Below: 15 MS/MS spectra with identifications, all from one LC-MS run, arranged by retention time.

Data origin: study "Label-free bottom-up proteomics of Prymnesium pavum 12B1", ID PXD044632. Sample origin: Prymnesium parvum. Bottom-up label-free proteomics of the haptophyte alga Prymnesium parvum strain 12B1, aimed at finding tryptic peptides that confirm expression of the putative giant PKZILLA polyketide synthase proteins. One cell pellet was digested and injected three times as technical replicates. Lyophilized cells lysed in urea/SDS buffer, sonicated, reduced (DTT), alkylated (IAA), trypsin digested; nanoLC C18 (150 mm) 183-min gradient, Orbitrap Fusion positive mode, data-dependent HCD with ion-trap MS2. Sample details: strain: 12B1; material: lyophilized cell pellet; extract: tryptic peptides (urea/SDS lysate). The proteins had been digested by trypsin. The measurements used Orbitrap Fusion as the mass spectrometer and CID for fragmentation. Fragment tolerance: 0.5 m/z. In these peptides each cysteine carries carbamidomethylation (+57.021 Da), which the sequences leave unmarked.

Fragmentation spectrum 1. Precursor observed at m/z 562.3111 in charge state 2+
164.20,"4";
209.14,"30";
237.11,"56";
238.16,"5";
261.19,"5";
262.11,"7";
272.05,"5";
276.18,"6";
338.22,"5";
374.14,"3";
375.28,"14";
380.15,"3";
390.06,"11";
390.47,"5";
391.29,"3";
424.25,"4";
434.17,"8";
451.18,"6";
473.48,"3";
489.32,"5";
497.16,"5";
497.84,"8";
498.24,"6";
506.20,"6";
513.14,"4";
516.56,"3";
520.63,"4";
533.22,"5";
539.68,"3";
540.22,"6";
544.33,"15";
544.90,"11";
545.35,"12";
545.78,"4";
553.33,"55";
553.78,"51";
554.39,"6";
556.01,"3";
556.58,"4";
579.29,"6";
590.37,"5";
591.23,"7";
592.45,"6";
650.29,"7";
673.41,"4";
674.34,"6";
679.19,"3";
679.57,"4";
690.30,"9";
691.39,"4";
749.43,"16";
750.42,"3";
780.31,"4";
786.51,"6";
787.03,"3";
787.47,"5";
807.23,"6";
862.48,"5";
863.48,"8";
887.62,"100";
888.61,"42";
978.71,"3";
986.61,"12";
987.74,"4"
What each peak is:
mz,ion
887.62,y8
237.11,b2
553.33,p-H2O++
888.61,y8 13C
209.14,a2
749.43,b7
375.28,y3
545.35,y5
986.61,y9
863.48,b8
650.29,b6
579.29,b5
786.51,y7
451.18,b4
338.22,b3
261.19,y2
673.41,y6
987.74,y9 13C
750.42,b7 13C
Best candidate: HVTLQAVNNK
Reliability: secure, 99%

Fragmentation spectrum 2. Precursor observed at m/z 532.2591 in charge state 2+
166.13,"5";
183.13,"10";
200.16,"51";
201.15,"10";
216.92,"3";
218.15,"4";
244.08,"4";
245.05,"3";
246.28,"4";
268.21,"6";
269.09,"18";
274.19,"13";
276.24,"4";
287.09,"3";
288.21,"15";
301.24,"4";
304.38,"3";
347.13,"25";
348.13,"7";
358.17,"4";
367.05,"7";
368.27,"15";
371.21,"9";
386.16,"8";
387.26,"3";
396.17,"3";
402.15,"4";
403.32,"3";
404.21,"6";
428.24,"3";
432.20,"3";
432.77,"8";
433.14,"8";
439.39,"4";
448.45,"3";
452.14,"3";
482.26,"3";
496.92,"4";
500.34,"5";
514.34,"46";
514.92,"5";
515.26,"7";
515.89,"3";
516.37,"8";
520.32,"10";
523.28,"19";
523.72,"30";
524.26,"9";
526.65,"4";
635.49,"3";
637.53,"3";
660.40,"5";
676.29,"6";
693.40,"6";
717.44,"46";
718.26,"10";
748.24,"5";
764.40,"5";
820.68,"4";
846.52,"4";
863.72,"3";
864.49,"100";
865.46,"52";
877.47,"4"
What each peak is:
mz,ion
864.49,y10
865.46,y10 13C
200.16,b2
717.44,y9
347.13,b3
523.28,p-H2O++
183.13,b2-NH3
718.26,y9 13C
520.32,a6
433.14,y10++ or a5
386.16,b4-H2O
516.37,y6
404.21,b4
660.40,y8
846.52,y10-H2O
301.24,y3
Best candidate: AQFGGSSGAGPK
Reliability: secure, 99%

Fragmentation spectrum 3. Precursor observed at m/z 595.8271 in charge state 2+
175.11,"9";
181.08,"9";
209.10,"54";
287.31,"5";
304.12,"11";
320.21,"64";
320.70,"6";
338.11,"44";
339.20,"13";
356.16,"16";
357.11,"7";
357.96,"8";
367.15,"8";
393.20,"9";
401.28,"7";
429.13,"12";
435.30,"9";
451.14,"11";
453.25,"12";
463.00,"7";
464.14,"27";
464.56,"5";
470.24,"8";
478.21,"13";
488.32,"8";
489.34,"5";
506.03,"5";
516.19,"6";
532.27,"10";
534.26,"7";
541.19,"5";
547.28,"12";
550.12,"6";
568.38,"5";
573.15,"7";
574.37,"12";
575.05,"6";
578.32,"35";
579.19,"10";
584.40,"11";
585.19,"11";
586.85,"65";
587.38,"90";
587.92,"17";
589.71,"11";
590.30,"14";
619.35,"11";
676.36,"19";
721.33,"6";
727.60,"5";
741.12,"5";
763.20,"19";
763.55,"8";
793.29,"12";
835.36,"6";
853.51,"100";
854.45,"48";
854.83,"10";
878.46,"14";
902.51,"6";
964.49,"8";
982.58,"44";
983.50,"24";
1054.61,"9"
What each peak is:
mz,ion
853.51,y9
586.85,p-H2O++
320.21,b3-H2O
209.10,b2
854.45,y9 13C
982.58,y10
338.11,b3
983.50,y10 13C
532.27,b5
181.08,a2
435.30,b4
964.49,y10-H2O
835.36,y9-H2O
902.51,b9
Best candidate: HAEPPLGVTAAK
Reliability: secure, 99%

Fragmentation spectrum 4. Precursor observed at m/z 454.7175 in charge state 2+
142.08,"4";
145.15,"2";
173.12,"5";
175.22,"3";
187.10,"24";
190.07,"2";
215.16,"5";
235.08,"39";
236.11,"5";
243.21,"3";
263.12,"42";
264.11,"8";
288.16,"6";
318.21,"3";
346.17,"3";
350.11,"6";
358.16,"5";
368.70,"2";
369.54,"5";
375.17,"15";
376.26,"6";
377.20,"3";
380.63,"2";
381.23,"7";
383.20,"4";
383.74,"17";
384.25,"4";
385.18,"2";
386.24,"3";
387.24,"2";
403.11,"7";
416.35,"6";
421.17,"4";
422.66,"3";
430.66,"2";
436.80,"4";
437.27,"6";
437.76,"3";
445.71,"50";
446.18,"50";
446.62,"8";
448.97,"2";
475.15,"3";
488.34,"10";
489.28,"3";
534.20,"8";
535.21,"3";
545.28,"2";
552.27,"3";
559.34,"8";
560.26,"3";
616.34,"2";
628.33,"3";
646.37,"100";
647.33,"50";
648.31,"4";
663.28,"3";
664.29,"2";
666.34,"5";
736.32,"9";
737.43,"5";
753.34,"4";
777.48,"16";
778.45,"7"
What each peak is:
mz,ion
646.37,y7
647.33,y7 13C
445.71,p-H2O++
263.12,b2
235.08,a2
777.48,y8
375.17,y4
488.34,y5
534.20,b5
559.34,y6
778.45,y8 13C
403.11,b4-H2O
350.11,b3
358.16,y4-NH3
421.17,b4
648.31,b7
535.21,b5 13C
489.28,y5 13C
560.26,y6 13C
318.21,y3
628.33,y7-H2O
243.21,y2-H2O
Best candidate: MMSALGGNK
Reliability: secure, 99%

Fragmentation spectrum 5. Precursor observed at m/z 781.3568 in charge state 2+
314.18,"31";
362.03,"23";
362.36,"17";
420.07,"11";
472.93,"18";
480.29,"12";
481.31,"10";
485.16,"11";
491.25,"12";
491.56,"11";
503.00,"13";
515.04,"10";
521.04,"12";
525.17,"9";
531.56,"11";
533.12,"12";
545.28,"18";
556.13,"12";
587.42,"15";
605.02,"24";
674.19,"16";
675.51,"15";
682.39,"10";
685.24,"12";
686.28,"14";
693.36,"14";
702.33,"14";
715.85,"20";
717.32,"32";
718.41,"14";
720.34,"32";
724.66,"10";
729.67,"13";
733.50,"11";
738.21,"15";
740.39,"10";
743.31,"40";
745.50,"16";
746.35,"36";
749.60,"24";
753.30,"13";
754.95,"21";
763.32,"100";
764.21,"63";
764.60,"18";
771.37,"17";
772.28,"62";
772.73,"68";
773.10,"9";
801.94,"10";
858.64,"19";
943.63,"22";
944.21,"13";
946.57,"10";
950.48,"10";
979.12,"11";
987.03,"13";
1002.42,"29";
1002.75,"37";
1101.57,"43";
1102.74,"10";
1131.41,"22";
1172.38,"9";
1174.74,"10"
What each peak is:
mz,ion
772.73,p-H2O++
743.31,y6
717.32,y13++
720.34,b7
943.63,y8
702.33,b7-H2O
Best candidate: QTSSQSTVSTNFM[Oxidation]K
Reliability: probable, 90%

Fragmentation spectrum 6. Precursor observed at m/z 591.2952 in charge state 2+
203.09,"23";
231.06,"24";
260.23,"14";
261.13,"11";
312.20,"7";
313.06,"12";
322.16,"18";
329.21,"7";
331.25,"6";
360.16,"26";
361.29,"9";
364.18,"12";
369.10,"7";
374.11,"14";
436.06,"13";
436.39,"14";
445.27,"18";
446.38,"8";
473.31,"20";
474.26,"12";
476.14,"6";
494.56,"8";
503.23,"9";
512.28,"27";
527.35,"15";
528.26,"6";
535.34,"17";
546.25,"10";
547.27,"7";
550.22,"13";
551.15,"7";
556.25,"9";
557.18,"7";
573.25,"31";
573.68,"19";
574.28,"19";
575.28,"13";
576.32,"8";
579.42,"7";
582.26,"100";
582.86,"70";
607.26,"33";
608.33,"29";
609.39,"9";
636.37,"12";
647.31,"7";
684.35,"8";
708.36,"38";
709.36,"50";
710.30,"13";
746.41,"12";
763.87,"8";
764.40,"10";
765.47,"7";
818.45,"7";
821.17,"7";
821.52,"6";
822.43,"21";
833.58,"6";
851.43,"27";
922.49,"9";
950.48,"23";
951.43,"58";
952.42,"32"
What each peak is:
mz,ion
582.26,p-H2O++
512.28,y9++
851.43,y7
322.16,y2
535.34,y4
260.23,b3
436.39,y3
746.41,b8
636.37,y5
313.06,b4-H2O
546.25,b6
764.40,y6
922.49,y8
647.31,b7
331.25,b4
833.58,y7-H2O
Best candidate: SATASQTVNFR
Reliability: secure, 99%

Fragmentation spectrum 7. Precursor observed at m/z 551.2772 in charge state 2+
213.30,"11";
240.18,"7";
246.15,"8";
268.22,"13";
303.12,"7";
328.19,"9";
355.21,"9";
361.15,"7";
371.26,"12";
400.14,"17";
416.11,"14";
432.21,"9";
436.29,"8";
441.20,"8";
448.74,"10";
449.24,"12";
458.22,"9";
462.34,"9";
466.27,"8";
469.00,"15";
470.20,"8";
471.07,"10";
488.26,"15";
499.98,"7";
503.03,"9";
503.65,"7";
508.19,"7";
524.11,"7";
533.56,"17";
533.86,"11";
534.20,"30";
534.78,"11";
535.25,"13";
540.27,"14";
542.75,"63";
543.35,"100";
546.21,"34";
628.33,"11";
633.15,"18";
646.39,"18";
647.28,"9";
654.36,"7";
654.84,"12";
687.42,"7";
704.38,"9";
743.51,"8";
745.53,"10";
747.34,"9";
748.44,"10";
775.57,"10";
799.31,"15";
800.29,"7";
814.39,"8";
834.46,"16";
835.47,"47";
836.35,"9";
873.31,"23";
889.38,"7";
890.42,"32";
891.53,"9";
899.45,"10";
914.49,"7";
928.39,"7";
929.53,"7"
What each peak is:
mz,ion
542.75,p-H2O++
834.46,y7
799.31,b8
416.11,y3
268.22,b3
355.21,b4
747.34,y6
303.12,y2
240.18,a3
800.29,b8 13C
Best candidate: GPISDSEIQR
Reliability: probable, 90%

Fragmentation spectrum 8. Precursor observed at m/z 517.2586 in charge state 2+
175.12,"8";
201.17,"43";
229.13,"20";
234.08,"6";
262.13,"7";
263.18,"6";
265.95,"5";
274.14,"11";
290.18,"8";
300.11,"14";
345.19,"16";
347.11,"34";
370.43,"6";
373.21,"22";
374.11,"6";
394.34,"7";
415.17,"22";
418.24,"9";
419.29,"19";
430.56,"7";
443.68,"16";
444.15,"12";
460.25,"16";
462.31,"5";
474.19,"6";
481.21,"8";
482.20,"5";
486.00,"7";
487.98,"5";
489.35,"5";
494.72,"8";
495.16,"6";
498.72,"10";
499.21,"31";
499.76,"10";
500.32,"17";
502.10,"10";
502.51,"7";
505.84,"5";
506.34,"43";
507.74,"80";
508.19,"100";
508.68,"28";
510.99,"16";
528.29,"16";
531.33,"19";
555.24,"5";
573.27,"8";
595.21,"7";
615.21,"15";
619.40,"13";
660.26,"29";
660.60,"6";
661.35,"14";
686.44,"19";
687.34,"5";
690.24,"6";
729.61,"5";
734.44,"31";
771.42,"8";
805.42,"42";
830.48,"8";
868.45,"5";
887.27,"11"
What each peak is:
mz,ion
508.19,p-H2O++
506.34,y5
201.17,a2
805.42,y8
734.44,y7
415.17,b4
229.13,b2
419.29,y4
528.29,b5
345.19,y3-NH3
615.21,b6
300.11,b3
619.40,y6
887.27,b9
234.08,y2
489.35,y5-NH3
Best candidate: DLADISGQSK
Reliability: secure, 99%

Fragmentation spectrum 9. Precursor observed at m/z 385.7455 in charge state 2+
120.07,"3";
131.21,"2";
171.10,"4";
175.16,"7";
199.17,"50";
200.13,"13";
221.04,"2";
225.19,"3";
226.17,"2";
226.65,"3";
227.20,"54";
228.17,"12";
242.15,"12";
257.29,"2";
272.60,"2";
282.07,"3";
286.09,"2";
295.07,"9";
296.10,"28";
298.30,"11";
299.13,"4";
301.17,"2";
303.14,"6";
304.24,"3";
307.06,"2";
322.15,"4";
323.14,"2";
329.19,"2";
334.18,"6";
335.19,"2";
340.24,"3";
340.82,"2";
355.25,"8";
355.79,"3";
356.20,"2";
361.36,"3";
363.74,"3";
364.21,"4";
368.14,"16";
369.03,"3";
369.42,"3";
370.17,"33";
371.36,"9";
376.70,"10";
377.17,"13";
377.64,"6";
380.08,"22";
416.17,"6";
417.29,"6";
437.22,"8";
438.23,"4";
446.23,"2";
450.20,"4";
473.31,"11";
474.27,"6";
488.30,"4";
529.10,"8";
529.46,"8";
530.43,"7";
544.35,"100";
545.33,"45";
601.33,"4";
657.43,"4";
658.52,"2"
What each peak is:
mz,ion
544.35,y5
227.20,b2
199.17,a2
545.33,y5 13C
298.30,b3
473.31,y4
376.70,p-H2O++
355.25,b4
175.16,y1
303.14,y2
657.43,y6
658.52,y6 13C
Best candidate: LLAGLQR
Reliability: secure, 98%

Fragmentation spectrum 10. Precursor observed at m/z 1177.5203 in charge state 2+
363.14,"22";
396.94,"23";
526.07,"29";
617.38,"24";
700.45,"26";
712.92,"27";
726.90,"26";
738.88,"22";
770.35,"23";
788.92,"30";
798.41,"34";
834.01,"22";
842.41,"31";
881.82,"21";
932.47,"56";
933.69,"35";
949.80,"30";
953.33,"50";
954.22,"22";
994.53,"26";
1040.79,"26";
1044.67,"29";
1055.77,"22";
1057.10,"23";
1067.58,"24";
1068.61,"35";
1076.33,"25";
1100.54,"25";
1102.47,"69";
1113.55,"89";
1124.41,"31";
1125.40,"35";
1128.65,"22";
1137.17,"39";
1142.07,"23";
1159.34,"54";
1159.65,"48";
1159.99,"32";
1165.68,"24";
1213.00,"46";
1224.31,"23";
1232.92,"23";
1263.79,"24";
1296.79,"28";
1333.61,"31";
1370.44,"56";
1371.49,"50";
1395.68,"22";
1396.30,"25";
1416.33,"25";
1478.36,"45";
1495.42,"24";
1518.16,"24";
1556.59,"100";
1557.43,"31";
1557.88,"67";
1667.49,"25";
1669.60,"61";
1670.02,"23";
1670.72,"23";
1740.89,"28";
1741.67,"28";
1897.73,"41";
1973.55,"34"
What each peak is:
mz,ion
1556.59,y15
1669.60,y16
1370.44,y13
1371.49,y13 13C
1897.73,y18
798.41,b7
1557.43,y15 13C
949.80,y18++
770.35,a7
363.14,y3
Best candidate: LVEDVELGESDQTDSTSDATSR
Reliability: probable, 90%

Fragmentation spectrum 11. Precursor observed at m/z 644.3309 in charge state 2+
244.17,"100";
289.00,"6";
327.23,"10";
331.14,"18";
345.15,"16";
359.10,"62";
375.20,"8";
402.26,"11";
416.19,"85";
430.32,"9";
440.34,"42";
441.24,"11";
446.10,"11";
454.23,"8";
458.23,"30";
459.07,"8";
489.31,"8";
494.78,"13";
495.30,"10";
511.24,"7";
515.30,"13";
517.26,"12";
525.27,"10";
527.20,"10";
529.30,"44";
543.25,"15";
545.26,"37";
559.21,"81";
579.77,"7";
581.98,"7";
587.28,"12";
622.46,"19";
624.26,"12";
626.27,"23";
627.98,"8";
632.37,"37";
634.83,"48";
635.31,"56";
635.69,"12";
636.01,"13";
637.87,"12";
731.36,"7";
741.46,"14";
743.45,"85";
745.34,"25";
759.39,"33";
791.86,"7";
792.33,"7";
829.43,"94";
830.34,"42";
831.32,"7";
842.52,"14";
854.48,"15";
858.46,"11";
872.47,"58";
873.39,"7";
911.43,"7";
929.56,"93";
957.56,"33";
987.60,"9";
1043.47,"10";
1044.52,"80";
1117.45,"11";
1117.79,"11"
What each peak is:
mz,ion
244.17,y2
929.56,b9
416.19,y4
743.45,y7
559.21,y10++
1044.52,b10
359.10,y3
872.47,b8
635.31,p-H2O++
529.30,y5
545.26,b5
957.56,y9
759.39,b7
331.14,b3
854.48,b8-H2O
741.46,b7-H2O
842.52,y8
517.26,a5
1117.45,y10
446.10,b4
527.20,b5-H2O
873.39,b8 13C
911.43,b9-H2O
731.36,a7
511.24,y5-H2O
Best candidate: GLCDVTLLGDPK
Reliability: secure, 99%

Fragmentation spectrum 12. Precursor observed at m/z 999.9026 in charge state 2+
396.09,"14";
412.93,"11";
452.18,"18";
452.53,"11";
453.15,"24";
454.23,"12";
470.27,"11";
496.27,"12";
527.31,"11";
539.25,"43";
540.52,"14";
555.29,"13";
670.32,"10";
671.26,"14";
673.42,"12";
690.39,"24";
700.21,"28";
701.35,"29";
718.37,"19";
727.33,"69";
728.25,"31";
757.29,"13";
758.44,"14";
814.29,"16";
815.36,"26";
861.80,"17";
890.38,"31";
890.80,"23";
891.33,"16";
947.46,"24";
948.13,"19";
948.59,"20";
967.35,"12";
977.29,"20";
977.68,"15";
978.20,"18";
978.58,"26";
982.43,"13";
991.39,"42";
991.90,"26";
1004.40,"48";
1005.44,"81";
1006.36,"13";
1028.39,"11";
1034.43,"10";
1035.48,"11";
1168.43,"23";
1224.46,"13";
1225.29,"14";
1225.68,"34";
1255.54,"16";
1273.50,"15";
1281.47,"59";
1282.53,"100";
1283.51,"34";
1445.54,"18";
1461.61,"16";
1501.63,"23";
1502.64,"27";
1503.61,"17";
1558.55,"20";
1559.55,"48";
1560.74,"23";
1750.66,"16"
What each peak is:
mz,ion
727.33,y7
1281.47,y13
1004.40,y10
539.25,y5
991.39,p-H2O++
728.25,y7 13C
890.38,y8
700.21,b7-H2O
1502.64,y15 13C
690.39,a7
947.46,y9
1501.63,y15
1558.55,y16
977.29,b10-H2O
718.37,b7
452.18,y4
814.29,b9-H2O
555.29,b6
757.29,b8-H2O
1224.46,y12
967.35,a10
527.31,a6
470.27,a5
1034.43,b11-H2O
670.32,y6
Best candidate: YGGYGGYGGYGGYGMSGYGR
Reliability: secure, 99%

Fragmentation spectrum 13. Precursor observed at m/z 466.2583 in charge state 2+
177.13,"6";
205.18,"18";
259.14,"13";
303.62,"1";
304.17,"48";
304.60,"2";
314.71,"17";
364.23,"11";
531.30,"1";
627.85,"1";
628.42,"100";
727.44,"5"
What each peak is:
mz,ion
628.42,y5
304.17,b3
205.18,b2
314.71,y5++
364.23,y6++
177.13,a2
727.44,y6
531.30,y4
Best candidate: GFVPGWLR
Reliability: probable, 90%

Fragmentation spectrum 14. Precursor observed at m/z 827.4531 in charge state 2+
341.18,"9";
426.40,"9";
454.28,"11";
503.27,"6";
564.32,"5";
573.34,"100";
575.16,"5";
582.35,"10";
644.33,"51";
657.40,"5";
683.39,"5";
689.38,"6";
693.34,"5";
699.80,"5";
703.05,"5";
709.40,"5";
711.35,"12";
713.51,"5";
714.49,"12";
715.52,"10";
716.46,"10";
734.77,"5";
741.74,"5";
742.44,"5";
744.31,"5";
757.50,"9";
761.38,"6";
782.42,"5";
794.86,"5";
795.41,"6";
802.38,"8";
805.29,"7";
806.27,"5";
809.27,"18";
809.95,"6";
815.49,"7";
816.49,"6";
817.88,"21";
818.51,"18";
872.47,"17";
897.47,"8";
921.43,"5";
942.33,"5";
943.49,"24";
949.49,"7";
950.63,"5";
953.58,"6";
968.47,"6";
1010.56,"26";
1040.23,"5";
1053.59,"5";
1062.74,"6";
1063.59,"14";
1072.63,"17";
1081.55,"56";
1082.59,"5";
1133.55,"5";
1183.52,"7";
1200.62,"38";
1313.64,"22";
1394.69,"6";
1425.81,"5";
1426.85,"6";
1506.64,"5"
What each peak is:
mz,ion
573.34,y5
1081.55,b11
644.33,y6
1200.62,y11
1010.56,b10
943.49,y9
1313.64,y12
818.51,p-H2O++
1072.63,y10
872.47,y8
1063.59,b11-H2O
711.35,b7
454.28,b5
582.35,b6
757.50,y7
341.18,b4
426.40,a5
897.47,b9
1183.52,y11-NH3
1426.85,y13
1394.69,b14
742.44,y14++
1082.59,b11 13C
564.32,b6-H2O
683.39,a7
693.34,b7-H2O
657.40,y12++
1053.59,a11
782.42,b8
Best candidate: GIGLIQEADLAPTDLK
Reliability: secure, 99%

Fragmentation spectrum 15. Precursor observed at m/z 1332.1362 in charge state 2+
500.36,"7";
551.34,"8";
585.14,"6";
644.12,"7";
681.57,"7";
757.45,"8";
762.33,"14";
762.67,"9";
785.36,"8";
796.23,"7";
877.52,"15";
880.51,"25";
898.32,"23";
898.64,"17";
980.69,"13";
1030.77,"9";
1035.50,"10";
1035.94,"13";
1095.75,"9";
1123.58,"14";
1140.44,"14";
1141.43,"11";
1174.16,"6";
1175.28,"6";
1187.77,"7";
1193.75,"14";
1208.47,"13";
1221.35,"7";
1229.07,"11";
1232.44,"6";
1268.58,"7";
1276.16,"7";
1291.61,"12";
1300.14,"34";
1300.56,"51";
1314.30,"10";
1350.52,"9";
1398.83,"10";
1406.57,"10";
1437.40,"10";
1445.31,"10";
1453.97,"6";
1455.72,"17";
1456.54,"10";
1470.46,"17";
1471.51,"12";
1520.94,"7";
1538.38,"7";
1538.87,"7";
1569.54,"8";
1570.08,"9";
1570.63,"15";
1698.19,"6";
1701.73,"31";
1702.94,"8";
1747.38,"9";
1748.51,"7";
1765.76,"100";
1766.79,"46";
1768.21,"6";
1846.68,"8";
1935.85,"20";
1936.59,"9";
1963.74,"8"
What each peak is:
mz,ion
1765.76,y16
1766.79,y16 13C
880.51,b9-H2O
898.32,b9
1935.85,y18
1470.46,y13
1455.72,b14
877.52,y8
1193.75,b12
762.33,y7
1208.47,y11
1471.51,y13 13C
1456.54,b14 13C
785.36,b8
1569.54,y14
757.45,a8
1538.87,b15-H2O
Best candidate: LPSGLIM[Oxidation]GLPVVM[Oxidation]DTDDDSITEGQK
Reliability: probable, 90%